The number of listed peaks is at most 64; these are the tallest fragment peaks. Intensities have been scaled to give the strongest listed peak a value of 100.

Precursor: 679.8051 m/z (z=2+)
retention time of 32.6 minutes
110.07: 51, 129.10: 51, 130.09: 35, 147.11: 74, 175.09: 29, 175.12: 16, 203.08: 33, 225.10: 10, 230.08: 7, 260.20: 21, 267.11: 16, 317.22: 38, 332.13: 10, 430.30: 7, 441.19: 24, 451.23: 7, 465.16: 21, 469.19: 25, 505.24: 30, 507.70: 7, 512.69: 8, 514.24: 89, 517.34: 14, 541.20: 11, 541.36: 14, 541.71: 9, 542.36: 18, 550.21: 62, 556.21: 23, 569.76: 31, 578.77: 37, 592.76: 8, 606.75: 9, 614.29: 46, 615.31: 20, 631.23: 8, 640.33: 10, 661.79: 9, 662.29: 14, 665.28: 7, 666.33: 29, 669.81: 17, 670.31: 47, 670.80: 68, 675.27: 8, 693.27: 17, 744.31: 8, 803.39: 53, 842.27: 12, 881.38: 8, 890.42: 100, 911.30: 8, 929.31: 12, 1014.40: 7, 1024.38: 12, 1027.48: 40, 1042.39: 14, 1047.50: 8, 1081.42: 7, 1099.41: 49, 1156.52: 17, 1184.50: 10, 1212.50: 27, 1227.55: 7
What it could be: {"MAEHSHC(mmts)SLGLK": "near certain"}
PTMs: methylthio (MMTS) blocking on C7
Error: +1.1 ppm
Explained intensity: 82%
Precursor neutral mass: 1357.596 Da
Stretches of unproven order: none
Ion assignments: 147.11 y1 | 260.20 y2 | 317.22 y3 | 430.30 y4 | 517.34 y5 | 666.33 y6 | 803.39 y7 | 890.42 y8 | 1027.48 y9 | 514.24 y9++ | 1156.52 y10 | 578.77 y10++ | 614.29 y11++ | 203.08 b2 | 332.13 b3 | 469.19 b4 | 693.27 b6 | 842.27 b7 | 929.31 b8 | 465.16 b8++ | 1042.39 b9 | 1099.41 b10 | 550.21 b10++ | 1212.50 b11 | 606.75 b11++ | 129.10 y1-H2O | 130.09 y1-NH3 | 505.24 y9-H2O++ | 569.76 y10-H2O++ | 675.27 b6-H2O | 911.30 b8-H2O | 1024.38 b9-H2O | 512.69 b9-H2O++ | 175.09 a2 | 441.19 a4 | 665.28 a6 | 1014.40 a9 | 1184.50 a11 | 670.80 prec-H2O++ | 225.10 internal HS | 267.11 internal EH | 110.07 immonium H

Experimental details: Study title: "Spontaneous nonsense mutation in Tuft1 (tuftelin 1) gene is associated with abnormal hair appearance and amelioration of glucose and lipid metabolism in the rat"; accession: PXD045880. Sample origin: Rattus norvegicus. Conditions of this sample: strain: BXH6 recombinant inbred; material: liver; genotype: wild type. Peptides were generated by digestion with trypsin. Mass spectrometer: Orbitrap Exploris 480. Fragmentation method: HCD.